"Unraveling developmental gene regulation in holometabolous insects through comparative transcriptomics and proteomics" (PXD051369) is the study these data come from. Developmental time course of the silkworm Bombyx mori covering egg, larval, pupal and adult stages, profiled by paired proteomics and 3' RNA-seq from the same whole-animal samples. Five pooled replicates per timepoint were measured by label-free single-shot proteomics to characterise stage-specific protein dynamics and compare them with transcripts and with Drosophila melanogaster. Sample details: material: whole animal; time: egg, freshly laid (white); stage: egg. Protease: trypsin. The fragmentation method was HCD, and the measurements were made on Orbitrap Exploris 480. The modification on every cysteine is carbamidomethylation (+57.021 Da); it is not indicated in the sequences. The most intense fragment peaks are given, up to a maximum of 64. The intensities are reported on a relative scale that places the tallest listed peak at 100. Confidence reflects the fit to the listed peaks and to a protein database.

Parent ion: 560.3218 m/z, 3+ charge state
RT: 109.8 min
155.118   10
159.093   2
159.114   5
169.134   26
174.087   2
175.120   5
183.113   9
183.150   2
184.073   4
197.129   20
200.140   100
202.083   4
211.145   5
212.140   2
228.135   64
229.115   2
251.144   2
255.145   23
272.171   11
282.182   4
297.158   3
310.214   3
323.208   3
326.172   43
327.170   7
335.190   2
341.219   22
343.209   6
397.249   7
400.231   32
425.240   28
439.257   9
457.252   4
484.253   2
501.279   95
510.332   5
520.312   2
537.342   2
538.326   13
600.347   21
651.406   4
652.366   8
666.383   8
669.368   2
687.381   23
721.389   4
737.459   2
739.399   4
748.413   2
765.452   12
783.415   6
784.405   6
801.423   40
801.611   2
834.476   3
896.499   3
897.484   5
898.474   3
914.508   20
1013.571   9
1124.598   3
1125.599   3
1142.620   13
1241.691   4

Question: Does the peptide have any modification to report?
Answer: No reportable modification.

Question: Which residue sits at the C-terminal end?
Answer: Arginine (R).

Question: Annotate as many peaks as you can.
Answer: {"y1 +R": 175.120, "y2 +P": 272.171, "y3 +A": 343.209, "y4 +G": 400.231, "y5 +T": 501.279, "y5^2": 251.144, "y6 +V": 600.347, "y7 +S": 687.381, "y8 +N": 801.423, "y9 +L": 914.508, "y10 +V": 1013.571, "y11 +E": 1142.620, "y12 +V": 1241.691, "b2 +NI": 228.135, "b3 +L": 341.219, "b5 +PV": 537.342, "b6 +E": 666.383, "b7 +V": 765.452, "y2-NH3": 255.145, "y5-NH3": 484.253, "y7-H2O": 669.368, "y7-H2O^2": 335.190, "y8-H2O": 783.415, "y9-H2O": 896.499, "y9-NH3": 897.484, "y11-H2O": 1124.598, "y11-NH3": 1125.599, "b3-H2O": 323.208, "b5-NH3": 520.312, "a2": 200.140, "a7": 737.459, "int PV-CO": 169.134, "int NS-CO": 174.087, "int LP-CO": 183.150, "int NS-H2O": 184.073, "int PV": 197.129, "int NS": 202.083, "int LP": 211.145, "int LPV": 310.214, "int PVE": 326.172, "int TGAP": 327.170, "int PVEV": 425.240, "int LPVE": 439.257, "int PVEVL": 538.326, "int PVEVLN": 652.366}

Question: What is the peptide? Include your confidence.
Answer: NILPVEVLNSVTGAPR
Confidence: almost certain, 99%
Runners-up: none found

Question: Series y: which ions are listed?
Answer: y1, y2, y3, y4, y5, y6, y7, y8, y9, y10, y11 and y12.

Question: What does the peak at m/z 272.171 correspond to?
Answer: m/z 272.171 is assigned as y2, that is, the last 2 residues (PR), charge 1+.

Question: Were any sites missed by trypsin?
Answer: None.